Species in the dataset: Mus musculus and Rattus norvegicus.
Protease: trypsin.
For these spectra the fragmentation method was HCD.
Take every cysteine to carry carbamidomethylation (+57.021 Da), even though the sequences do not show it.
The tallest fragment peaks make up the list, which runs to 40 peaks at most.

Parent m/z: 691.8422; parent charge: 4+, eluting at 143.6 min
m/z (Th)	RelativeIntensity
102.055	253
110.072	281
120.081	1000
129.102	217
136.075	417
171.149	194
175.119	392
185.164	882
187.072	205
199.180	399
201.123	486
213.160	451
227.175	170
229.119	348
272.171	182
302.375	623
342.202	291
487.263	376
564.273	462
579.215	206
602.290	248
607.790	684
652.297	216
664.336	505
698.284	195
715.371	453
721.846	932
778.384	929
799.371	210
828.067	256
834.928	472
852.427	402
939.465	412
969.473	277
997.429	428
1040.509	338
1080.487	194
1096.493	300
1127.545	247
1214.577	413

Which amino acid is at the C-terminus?
Residue: arginine (R).

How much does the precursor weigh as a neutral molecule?
Using (m/z − 1.00728) × 4, the mass is 2763.340 Da.

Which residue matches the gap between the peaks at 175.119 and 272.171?
It works out to 97.052, which fits proline (P) (residue mass 97.053).

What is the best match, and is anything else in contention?
#1 FSSNDFLGEVLIDLSSTSHLDNTPR	confident

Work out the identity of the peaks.
102.055 = E immonium | 110.072 = H immonium | 120.081 = F immonium | 175.119 = y1 | 185.164 = int VL-28 | 187.072 = int GE | 199.180 = int LI-28 | 201.123 = int LS | 213.160 = int VL | 227.175 = int LI | 229.119 = int EV | 272.171 = y2 | 342.202 = int EVL | 487.263 = y4 | 564.273 = y10^2 | 602.290 = y5 | 607.790 = y11^2 | 664.336 = y12^2 | 698.284 = b6 | 715.371 = y6 | 721.846 = y13^2 | 778.384 = y14^2 | 834.928 = y15^2 | 852.427 = y7 | 939.465 = y8 | 997.429 = b9 | 1040.509 = y9 | 1096.493 = b10 | 1127.545 = y10 | 1214.577 = y11

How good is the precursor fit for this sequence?
The mass error is +1.6 ppm, as the calculated m/z is 691.8411.

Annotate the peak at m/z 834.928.
m/z 834.928, ion y15^2, the last 15 residues (LIDLSSTSHLDNTPR), charge 2+.